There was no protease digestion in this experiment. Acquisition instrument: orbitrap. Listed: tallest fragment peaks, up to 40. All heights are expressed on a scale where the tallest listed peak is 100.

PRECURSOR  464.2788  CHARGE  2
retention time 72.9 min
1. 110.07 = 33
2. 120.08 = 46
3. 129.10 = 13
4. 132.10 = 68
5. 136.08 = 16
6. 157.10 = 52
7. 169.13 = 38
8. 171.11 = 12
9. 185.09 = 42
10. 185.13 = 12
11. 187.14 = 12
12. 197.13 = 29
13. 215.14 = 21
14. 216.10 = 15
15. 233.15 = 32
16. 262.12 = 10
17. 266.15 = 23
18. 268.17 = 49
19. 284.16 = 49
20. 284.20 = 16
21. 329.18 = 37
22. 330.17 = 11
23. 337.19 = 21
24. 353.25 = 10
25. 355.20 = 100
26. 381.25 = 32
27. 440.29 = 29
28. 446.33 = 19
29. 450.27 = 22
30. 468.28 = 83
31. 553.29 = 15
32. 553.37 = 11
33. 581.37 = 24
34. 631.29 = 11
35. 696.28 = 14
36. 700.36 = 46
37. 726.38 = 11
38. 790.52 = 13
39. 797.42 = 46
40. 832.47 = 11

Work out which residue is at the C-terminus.
Leucine or isoleucine, i.e. L/I.

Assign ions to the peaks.
132.10 y1
157.10 a2
169.13 int(PV-CO)
171.11 int(VA)
185.09 b2
185.13 int(AL)
197.13 int(PV)
215.14 y2-H2O
216.10 int(NT)
233.15 y2
266.15 b3-H2O
268.17 int(PVA)
284.16 b3
284.20 int(VAL)
329.18 y3-H2O
330.17 y3-NH3
337.19 b4-H2O
355.20 b4
381.25 int(PVAL)
440.29 a5
450.27 b5-H2O
468.28 b5
553.37 a6
581.37 b6

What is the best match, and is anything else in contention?
SPVALLNTL (prob. 99%)

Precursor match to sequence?
With a calculated m/z of 464.2791, the error comes to -0.7 ppm.

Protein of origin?
Zinc finger MYM-type protein 2 (ZMYM2, Q9UBW7), residues 1211 to 1219.

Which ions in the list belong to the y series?
y1 and y2.